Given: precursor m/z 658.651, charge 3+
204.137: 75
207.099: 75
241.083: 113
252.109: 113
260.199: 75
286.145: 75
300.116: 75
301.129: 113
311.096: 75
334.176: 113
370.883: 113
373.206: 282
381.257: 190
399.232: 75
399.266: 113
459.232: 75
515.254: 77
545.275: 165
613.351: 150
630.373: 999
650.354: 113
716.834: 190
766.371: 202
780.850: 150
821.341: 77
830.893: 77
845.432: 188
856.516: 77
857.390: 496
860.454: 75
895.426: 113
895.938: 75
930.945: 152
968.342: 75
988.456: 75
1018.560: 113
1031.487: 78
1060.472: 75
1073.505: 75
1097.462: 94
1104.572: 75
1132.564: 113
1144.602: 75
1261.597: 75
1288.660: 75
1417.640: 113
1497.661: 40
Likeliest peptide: LAEEVGNETWGATKDPEK - firm, 99%
Formula: C85H132N22O32 | Intensity explained: 22% | Backbone bonds with an ion: 9 of 17 | Precursor neutral mass: 1972.931 Da | Stretches of unproven order: G6-N7, T9-W10, G11-D15, P16-K18
Interpreted peaks: 373.206 is y3, 716.834 is y13(2+), 766.371 is y14(2+), 830.893 is y15(2+), 845.432 is y8, 895.426 is y16(2+), 930.945 is y17(2+), 1132.564 is y10, 1261.597 is y11

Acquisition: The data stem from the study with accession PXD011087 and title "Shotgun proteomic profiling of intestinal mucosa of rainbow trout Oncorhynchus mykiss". Material from Oncorhynchus mykiss was analysed. The sample: material: posterior intestinal mucosa; treatment: Yersinia ruckeri biotype 2 (A7959-11) bath exposure; time: 3 days post exposure; extract: FASP tryptic digest. The protease here was trypsin. Measurements were performed with TripleTOF 5600 as the instrument.